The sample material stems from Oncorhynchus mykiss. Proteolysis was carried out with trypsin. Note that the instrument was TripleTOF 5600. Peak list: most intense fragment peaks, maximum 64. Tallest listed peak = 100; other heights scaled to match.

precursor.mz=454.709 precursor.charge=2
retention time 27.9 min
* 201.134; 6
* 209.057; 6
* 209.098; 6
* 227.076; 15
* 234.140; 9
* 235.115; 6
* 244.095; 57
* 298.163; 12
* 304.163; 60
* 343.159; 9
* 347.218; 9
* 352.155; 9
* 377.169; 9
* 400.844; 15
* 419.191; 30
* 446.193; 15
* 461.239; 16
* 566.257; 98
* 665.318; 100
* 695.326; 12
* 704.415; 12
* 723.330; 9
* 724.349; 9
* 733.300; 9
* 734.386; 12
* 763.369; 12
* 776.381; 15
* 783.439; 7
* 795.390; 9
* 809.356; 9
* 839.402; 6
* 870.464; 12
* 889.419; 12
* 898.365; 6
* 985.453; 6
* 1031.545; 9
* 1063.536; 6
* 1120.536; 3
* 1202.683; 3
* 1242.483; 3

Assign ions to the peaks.
244.095 is b2; 304.163 is y2; 343.159 is b3; 419.191 is y3; 446.193 is parent-NH3^2; 566.257 is y4; 665.318 is y5

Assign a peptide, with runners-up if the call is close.
#1 DQVFDER [95%]

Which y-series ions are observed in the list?
y2, y3, y4 and y5.

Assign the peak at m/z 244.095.
Peak at m/z 244.095, assigned b2: the first 2 residues (DQ), charge 1+.